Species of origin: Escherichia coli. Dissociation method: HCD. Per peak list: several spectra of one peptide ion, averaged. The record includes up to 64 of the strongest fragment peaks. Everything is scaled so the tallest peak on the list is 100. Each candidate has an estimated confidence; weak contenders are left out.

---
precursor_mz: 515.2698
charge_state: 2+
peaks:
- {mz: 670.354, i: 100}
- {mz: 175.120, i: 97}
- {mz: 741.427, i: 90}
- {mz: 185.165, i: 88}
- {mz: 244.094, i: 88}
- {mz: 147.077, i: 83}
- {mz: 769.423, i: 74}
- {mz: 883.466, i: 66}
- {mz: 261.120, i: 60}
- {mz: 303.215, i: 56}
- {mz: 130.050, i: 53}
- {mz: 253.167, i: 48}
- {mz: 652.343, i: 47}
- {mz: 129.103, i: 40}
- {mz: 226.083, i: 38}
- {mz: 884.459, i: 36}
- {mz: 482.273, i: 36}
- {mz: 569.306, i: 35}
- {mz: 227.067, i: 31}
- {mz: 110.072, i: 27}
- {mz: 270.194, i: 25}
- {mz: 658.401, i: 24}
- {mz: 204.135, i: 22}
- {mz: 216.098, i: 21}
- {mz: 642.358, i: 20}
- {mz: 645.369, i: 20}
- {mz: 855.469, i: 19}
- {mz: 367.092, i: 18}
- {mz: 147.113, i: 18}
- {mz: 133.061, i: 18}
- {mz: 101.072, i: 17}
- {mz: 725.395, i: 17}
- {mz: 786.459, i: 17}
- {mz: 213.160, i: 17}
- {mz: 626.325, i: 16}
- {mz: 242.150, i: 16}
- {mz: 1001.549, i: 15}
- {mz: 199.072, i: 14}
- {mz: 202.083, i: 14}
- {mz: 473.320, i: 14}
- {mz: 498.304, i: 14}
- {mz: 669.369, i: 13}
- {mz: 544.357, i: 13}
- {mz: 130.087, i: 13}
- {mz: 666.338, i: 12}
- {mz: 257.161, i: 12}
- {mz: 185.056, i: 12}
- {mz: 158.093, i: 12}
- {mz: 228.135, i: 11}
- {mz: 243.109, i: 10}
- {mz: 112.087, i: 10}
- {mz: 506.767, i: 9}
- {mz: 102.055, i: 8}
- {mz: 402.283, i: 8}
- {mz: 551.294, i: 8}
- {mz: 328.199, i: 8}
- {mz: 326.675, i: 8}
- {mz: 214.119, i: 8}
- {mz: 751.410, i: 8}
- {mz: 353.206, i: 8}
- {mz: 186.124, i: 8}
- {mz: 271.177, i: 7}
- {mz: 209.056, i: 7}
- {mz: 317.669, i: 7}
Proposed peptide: LRPDSTVNQ (high, 99%)
Molecular formula: C42H72N14O16
Share of listed intensity explained: 53%
Explained peaks:
147.077,y1
261.120,y2
270.194,b2
482.273,b4
569.306,b5
670.354,b6
769.423,b7
883.466,b8
130.050,y1-NH3
243.109,y2-H2O
244.094,y2-NH3
253.167,b2-NH3
551.294,b5-H2O
652.343,b6-H2O
326.675,b6-H2O²⁺
751.410,b7-H2O
642.358,a6
741.427,a7
855.469,a8
186.124,internal VN-CO
214.119,internal VN
101.072,Q immonium
112.087,R-NH3 immonium
884.459,b8 isotope